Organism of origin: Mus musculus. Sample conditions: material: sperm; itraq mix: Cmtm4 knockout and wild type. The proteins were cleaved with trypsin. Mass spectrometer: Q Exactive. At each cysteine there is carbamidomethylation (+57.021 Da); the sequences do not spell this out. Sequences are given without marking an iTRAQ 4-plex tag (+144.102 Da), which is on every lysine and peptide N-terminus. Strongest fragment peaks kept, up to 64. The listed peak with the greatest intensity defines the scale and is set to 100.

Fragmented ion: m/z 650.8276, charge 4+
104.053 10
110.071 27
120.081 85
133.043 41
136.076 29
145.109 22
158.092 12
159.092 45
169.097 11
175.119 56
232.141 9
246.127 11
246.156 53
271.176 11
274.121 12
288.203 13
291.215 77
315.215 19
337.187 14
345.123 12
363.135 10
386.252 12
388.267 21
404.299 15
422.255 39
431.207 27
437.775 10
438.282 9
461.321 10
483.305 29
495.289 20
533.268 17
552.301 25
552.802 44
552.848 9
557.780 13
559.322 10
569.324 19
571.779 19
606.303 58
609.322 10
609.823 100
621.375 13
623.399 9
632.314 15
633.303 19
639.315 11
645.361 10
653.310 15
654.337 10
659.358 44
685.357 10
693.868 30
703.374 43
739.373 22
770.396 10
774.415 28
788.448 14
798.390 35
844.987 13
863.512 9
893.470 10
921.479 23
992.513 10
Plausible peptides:
1. KICALDDNVCMAFAGLTADAR | high, 99%
Modified residues: only the fixed ones
Calculated mass: 2599.2800 Da
Mass error: +0.5 ppm
Matched intensity: 45%
Protein's organism: Mus musculus
Observed mass: 2599.281 Da
Ions assigned:
104.053,immonium M
120.081,immonium F
133.043,immonium C(cam)
145.109,cleaved tag
158.092,y1-NH3
175.119,y1
246.127,int IC-CO
246.156,y2
274.121,int IC
437.775,b5++
495.289,b6++
533.268,y5
552.802,b7++
609.823,b8++
659.358,b9++
685.357,y7-H2O
703.374,y7
739.373,b10++
774.415,y8
921.479,y9
992.513,y10